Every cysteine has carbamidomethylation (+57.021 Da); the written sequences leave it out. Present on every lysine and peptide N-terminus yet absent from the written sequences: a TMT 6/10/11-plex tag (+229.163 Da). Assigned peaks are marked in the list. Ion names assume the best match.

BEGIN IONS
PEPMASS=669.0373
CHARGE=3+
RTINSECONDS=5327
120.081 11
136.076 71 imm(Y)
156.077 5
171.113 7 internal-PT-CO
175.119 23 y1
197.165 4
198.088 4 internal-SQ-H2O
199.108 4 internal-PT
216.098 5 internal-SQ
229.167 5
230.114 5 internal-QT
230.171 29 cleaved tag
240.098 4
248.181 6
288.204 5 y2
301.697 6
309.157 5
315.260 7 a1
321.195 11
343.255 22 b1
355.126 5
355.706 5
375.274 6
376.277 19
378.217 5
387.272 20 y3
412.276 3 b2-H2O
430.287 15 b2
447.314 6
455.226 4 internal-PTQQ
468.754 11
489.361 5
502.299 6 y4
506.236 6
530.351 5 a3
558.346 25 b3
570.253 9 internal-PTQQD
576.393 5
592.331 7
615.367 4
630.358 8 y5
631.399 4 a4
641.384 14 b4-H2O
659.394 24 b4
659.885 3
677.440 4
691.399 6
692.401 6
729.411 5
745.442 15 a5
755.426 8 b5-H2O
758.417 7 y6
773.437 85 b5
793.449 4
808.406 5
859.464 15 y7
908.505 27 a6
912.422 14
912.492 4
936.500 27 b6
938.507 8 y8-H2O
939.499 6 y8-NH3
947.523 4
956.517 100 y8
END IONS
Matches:
1) ISQTNYIPTQQDVLR (near certain)
Modifications: only the fixed ones; Formula: C85[13C]4H146N23[15N]O28; Calculated monoisotopic mass: 2004.0843 Da; Intensity explained: 76%; Organism: Mus musculus; Neutral mass: 2004.090 Da; Stretches of unproven order: none

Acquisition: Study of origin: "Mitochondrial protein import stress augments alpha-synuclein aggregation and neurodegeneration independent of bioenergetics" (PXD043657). Species of origin: Mus musculus. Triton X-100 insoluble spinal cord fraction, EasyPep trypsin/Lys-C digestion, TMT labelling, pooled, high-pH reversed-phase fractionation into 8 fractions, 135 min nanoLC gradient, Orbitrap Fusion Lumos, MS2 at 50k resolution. Sample conditions: material: spinal cord, Triton X-100 insoluble fraction; extract: 0.5% Triton X-100 insoluble fraction. Cleavage enzyme: trypsin. Tandem mass spectra were obtained on Orbitrap Fusion Lumos.